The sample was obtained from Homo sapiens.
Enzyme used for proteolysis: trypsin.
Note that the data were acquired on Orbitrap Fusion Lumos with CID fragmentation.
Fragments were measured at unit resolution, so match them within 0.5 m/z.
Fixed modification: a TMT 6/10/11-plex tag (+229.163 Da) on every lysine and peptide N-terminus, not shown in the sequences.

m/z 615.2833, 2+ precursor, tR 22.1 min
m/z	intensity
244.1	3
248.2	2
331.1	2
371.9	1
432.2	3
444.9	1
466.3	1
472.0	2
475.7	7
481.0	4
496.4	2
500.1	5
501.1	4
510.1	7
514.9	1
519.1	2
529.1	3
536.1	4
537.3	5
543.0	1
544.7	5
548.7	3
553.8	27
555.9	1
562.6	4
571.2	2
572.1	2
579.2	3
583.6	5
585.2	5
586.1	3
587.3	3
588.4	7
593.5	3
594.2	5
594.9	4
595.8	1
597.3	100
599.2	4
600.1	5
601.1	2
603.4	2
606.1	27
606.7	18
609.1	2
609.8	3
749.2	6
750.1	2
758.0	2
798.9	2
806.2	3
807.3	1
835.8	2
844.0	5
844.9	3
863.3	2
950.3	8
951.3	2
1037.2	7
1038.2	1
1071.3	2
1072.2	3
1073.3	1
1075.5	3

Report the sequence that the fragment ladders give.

At charge 2+, a precursor m/z of 615.2833 gives a neutral mass of 1228.552 Da.

From the N-terminus, the b series, with one proton (1.007) as its origin:
b? 529.1: +528.1 = possibly L/I + W, after taking off the terminal +229.16
b? 586.1: +57.0 = G
b? 749.2: +163.1 = Y
b? 806.2: +57.0 = G
b? 863.3: +57.1 = G
b? 950.3: +87.0 = S
b? 1037.2: +86.9 = S
Gap from the last b ion to MH+ - H2O: 174.3 = possibly A + C, or S + S

So far the sequence reads <528.1>GYGGSS<174.3>, with masses in place of the unread parts.

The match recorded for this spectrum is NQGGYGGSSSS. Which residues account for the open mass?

528.1: [+229.1629]-NQG, 528.286 by calculation
174.3: SS, 174.064 by calculation
Its calculated mass is 1228.552 Da, and the precursor gives 1228.552.

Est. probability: 99%
Annotation: 481.0 = y6, 529.1 = b3, 586.1 = b4, 749.2 = b5, 806.2 = b6, 863.3 = b7, 950.3 = b8, 1037.2 = b9, 606.1 = parent-H2O^2+, 750.1 = b5 isotope, 807.3 = b6 isotope, 951.3 = b8 isotope, 1038.2 = b9 isotope